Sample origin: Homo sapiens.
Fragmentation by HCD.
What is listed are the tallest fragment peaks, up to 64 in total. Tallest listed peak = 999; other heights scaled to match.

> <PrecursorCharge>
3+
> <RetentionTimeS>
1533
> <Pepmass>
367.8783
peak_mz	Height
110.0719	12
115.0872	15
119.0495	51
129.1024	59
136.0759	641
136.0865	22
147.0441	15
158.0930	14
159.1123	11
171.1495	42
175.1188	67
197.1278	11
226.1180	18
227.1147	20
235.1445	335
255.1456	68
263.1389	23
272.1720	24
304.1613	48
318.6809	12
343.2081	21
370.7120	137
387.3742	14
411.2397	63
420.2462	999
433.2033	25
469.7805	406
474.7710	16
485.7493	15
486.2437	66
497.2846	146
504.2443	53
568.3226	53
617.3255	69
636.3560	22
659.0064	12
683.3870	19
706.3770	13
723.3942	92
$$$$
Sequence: YVVSRPQPR (confident, 99%)
Modifications: none
Theoretical neutral mass: 1100.6091 Da
Protein: FAS-associated factor 2 (FAF2, Q96CS3)
Position in protein: 81-89
Protein's organism: Homo sapiens
Stretches of unproven order: S4-R5, P6-Q7
Fragment ions: 136.0759 (imm Y), 158.0930 (y1-NH3+), 175.1188 (y1+), 226.1180 (PQ internal), 235.1445 (a2+), 255.1456 (y2-NH3+), 263.1389 (b2+), 272.1720 (y2+), 318.6809 (y5-NH3++), 343.2081 (VSR internal), 370.7120 (y6++), 411.2397 (y7-H2O++), 420.2462 (y7++), 469.7805 (y8++), 497.2846 (y4+), 636.3560 (y5-NH3+), 723.3942 (y6-NH3+)